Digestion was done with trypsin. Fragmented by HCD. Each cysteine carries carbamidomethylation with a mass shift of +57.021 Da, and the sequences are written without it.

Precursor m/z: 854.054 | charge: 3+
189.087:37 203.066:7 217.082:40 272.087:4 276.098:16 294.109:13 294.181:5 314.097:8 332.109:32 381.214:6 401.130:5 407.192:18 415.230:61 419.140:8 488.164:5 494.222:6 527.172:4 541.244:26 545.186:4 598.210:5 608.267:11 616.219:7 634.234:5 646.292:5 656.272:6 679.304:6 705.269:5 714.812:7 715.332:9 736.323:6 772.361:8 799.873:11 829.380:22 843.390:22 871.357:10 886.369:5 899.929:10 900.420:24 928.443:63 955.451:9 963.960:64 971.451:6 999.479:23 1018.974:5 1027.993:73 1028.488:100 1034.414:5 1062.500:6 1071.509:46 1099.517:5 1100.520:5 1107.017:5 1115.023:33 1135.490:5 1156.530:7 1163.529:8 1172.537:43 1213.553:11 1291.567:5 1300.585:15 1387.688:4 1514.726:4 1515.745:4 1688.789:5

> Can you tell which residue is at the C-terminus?
Lysine, symbol K.

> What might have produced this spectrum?
- SEDSSGAAGLSGLHRTYSQDCSFK 99%

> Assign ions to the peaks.
1028.49 = y19(2+) 13C | 1027.99 = y19(2+) | 963.96 = y17(2+) | 928.44 = y16(2+) | 1071.51 = y20(2+) | 1172.54 = y22(2+) | 217.08 = b2 | 189.09 = a2 | 1115.02 = y21(2+) | 332.11 = b3 | 541.24 = y4 | 999.48 = y18(2+) | 843.39 = y14(2+) | 799.87 = y13(2+) | 871.36 = y7 | 899.93 = y15(2+) | 955.45 = y17-NH3(2+) | 314.10 = b3-H2O | 1163.53 = y22-H2O(2+) | 419.14 = b4 | 203.07 = internal DS | 616.22 = b7-H2O | 656.27 = y5 | 381.21 = y3 | 1062.50 = y20-H2O(2+) | 401.13 = b4-H2O | 1291.57 = y10 | 634.23 = b7 | 488.16 = b5-H2O | 646.29 = y10(2+) | 705.27 = b8 | 294.18 = y2 | 545.19 = b6-H2O